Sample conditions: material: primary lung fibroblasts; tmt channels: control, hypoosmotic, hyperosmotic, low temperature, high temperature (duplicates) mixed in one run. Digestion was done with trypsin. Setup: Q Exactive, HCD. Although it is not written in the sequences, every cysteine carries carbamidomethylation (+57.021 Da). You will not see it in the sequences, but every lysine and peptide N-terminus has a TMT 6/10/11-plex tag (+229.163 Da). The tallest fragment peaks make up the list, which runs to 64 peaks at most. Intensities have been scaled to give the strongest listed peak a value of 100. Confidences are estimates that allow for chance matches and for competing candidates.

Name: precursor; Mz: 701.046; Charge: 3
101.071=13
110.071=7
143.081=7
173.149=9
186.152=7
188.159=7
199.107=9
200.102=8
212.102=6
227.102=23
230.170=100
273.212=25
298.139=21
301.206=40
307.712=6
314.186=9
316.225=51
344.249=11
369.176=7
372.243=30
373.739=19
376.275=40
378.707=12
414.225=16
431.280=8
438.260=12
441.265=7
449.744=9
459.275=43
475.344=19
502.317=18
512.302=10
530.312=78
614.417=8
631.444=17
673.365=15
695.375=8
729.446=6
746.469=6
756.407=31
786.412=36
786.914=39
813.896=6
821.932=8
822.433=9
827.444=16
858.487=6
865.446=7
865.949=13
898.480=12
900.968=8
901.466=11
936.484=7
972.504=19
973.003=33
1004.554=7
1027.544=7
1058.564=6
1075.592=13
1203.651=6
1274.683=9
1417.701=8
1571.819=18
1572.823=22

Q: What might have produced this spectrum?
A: AASAPEAAQAEEDRVK (near certain, 99%)

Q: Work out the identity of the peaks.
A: imm. Q = 101.071 | int(AA) = 143.081 | int(PE-CO) = 199.107 | int(AQ) = 200.102 | int(PE) = 227.102 | intact tag = 230.170 | a(1)+ = 273.212 | int(APE) = 298.139 | b(1)+ = 301.206 | y(3)-NH3++ = 307.712 | y(3)++ = 316.225 | a(2)+ = 344.249 | int(APEA) = 369.176 | b(2)+ = 372.243 | y(4)++ = 373.739 | y(1)+ = 376.275 | a(3)+ = 431.280 | y(5)++ = 438.260 | b(3)-H2O+ = 441.265 | b(3)+ = 459.275 | y(2)+ = 475.344 | a(4)+ = 502.317 | b(4)-H2O+ = 512.302 | b(4)+ = 530.312 | y(3)-NH3+ = 614.417 | y(3)+ = 631.444 | y(10)++ = 673.365 | precursor-NH3+++ = 695.375 | y(4)-NH3+ = 729.446 | y(4)+ = 746.469 | b(6)+ = 756.407 | y(12)++ = 786.412 | y(12)++ isotope = 786.914 | b(14)++ = 813.896 | y(13)++ = 821.932 | y(13)++ isotope = 822.433 | b(7)+ = 827.444 | y(5)-NH3+ = 858.487 | y(14)++ = 865.446 | y(14)++ isotope = 865.949 | b(8)+ = 898.480 | y(15)++ = 900.968 | y(15)++ isotope = 901.466 | y(6)+ = 1004.554 | y(7)-NH3+ = 1058.564 | y(7)+ = 1075.592 | y(8)+ = 1203.651 | y(9)+ = 1274.683 | y(12)+ = 1571.819 | y(12)+ isotope = 1572.823

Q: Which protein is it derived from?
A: Tyrosyl-DNA phosphodiesterase 2 (Tdp2, Q9JJX7), residues 19 to 34.

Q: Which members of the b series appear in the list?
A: b1, b2, b3, b4, b6, b7, b8 and b14.

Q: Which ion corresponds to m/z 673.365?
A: m/z: 673.365 | Ion: y(10)++ | Description: the last 10 residues (AAQAEEDRVK), charge 2+

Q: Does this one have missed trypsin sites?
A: 1 in total, after R14.